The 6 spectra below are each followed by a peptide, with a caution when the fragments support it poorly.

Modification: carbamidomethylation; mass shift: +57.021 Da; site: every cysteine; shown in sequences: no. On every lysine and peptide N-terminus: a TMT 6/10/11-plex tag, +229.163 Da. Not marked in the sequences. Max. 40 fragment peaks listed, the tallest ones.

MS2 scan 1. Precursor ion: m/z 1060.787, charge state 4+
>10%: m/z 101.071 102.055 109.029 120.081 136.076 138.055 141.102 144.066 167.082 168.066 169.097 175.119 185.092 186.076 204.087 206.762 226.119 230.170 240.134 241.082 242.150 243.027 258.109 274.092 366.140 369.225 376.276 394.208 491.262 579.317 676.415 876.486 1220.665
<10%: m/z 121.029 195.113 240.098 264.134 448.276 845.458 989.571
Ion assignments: no ion series assigned
Proposed peptide: no reliable match

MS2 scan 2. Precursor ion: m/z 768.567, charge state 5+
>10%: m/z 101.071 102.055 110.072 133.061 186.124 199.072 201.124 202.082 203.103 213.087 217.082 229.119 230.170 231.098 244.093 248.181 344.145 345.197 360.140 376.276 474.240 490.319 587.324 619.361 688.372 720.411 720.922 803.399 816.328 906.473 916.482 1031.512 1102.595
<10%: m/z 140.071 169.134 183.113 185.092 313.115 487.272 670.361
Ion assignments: no ion series assigned
Proposed peptide: unidentified

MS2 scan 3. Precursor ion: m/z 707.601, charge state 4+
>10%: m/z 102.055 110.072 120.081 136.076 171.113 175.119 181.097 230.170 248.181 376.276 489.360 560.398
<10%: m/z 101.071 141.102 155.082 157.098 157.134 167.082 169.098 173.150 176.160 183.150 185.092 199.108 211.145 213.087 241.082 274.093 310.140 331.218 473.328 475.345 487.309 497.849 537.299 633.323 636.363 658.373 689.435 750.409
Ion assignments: no ion series assigned
Proposed peptide: unidentified

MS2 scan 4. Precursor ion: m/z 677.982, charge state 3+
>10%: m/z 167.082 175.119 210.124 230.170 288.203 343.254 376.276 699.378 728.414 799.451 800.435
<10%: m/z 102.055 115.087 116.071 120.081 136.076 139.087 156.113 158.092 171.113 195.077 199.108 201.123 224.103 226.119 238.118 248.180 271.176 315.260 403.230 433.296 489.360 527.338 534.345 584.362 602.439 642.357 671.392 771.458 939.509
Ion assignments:
175.119 y1
288.203 y2
403.230 y3
343.254 b1
527.338 b3
584.362 b4
671.392 b5
728.414 b6
799.451 b7
158.092 y1-17
271.176 y2-17
642.357 y6-98
699.378 y7-98
939.509 b9-98
315.260 a1
771.458 a7
171.113 int. AV
199.108 int. PT
230.170 intact tag
Proposed peptide: LPSGSGAAS(+79.97)PTGS(+79.97)AVDIR
Confidence: highly likely, 95%
Lower-ranked matches: none
Matched intensity: 70%
Source protein: Neuroblast differentiation-associated protein AHNAK (AHNAK, Q09666)
Residues: 208-225

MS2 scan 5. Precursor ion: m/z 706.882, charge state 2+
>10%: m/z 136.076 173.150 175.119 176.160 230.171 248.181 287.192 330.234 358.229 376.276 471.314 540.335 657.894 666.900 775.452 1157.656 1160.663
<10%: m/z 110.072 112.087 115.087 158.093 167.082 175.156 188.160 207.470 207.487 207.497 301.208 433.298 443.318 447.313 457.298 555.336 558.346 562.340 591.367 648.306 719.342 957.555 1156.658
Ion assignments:
376.276 y1
447.313 y2
591.367 y4
775.452 y6
287.192 b1
358.229 b2
471.314 b3
957.555 y8-98
540.335 b4-98
330.234 a2
443.318 a3
657.894 precursor-98^2
230.171 intact tag
Proposed peptide: GALS(+79.97)PSGSAK
Confidence: almost certain, 98%
Lower-ranked matches: none
Matched intensity: 60%
Source protein: T-box transcription factor TBX2 (TBX2, Q13207)
Residues: 673-682

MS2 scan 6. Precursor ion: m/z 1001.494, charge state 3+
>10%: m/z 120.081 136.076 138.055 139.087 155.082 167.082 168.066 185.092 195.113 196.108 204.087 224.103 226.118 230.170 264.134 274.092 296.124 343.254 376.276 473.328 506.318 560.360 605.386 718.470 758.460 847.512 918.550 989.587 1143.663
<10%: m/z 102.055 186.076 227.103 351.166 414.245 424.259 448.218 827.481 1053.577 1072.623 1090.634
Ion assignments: no ion series assigned
Proposed peptide: unassigned

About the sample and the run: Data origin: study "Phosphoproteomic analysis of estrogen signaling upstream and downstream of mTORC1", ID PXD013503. Source organism: Homo sapiens. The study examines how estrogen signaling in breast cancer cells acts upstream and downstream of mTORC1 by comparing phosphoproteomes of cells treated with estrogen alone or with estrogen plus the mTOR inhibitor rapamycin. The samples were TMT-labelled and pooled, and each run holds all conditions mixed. Instrument = Q Exactive.